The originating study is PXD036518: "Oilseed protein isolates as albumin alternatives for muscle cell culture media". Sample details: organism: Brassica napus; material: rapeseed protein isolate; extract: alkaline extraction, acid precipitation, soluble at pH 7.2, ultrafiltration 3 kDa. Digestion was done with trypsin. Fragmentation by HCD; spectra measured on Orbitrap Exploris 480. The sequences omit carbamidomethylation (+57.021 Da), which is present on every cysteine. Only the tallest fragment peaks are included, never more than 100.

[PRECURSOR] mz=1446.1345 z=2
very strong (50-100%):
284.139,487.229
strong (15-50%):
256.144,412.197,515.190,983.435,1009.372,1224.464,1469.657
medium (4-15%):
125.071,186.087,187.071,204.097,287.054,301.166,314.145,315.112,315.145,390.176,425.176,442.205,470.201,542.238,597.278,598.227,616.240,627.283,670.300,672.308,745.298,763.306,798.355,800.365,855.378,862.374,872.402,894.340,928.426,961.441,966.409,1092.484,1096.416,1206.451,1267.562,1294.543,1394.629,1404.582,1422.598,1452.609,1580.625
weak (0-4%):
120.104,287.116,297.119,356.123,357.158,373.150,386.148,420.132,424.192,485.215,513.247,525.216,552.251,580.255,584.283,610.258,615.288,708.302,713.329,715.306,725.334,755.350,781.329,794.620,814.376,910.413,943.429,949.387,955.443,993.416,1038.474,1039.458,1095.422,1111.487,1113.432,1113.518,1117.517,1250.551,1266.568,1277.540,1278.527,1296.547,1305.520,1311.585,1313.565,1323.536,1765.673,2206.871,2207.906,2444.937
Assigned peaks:
m/z 186.09: y2-18
m/z 187.07: y2-17
m/z 204.10: y2
m/z 314.15: int QGQ
m/z 315.11: int PGC
m/z 357.16: int QPM
m/z 373.15: y3-17
m/z 386.15: int PGCA
m/z 390.18: y3
m/z 412.20: int QPW
m/z 442.21: int QGQQ
m/z 470.20: y4-17
m/z 485.22: int QPMQ
m/z 487.23: y4
m/z 513.25: b5
m/z 515.19: int PGCAE
m/z 542.24: int PMQGQ
m/z 584.28: b6
m/z 615.29: y5
m/z 616.24: int PGCAET
m/z 670.30: int PMQGQQ
m/z 672.31: y6
m/z 713.33: b7
m/z 800.37: y7
m/z 814.38: b8
m/z 928.43: y8
m/z 943.43: b9-18
m/z 961.44: b9
m/z 1039.46: y9-17
m/z 1092.48: b10
m/z 1294.54: b12
m/z 1404.58: b13-18
m/z 1422.60: b13
m/z 1469.66: y13
Best hit: VVPGCAETFMDSQPMQGQQQGQPWQG [secure, 99%]
Elemental formula: C122H183N35O41S3; Calculated monoisotopic mass: 2890.2473 Da; Bond coverage: 15 of 25; Neutral mass: 2890.254 Da; Termini: one end was not made by the enzyme